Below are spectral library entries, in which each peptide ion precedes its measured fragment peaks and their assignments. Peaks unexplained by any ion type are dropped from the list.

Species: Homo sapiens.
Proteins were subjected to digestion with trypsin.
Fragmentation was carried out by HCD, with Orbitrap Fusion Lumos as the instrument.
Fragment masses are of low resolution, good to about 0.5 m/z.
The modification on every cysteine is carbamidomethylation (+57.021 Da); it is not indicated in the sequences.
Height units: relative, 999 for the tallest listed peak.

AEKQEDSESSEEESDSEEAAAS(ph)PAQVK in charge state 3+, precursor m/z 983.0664
-----
201.02/151 = b(2)
246.18/147 = y(2)
356.16/191 = y(3)-H2O
374.18/173 = y(3)
445.23/148 = y(4)
457.28/208 = b(4)
542.35/999 = y(5)
543.29/220 = y(5) isotope
586.30/163 = b(5)
611.37/268 = y(6)-H3PO4
682.32/607 = y(7)-H3PO4
709.31/152 = y(6)
753.41/468 = y(8)-H3PO4
754.46/141 = y(8)-H3PO4 isotope
780.30/140 = y(7)
824.46/418 = y(9)-H3PO4
825.43/148 = y(9)-H3PO4 isotope
851.39/370 = y(8)
917.37/150 = b(8)
922.41/266 = y(9)
953.50/245 = y(10)-H3PO4
954.61/156 = y(10)-H3PO4 isotope
1004.48/134 = b(9) or b(18)-H2O++
1033.43/136 = y(10)-H2O
1169.53/175 = y(12)-H3PO4
1220.50/168 = b(11)
1284.67/163 = y(13)-H3PO4
-----
Reliability: very strong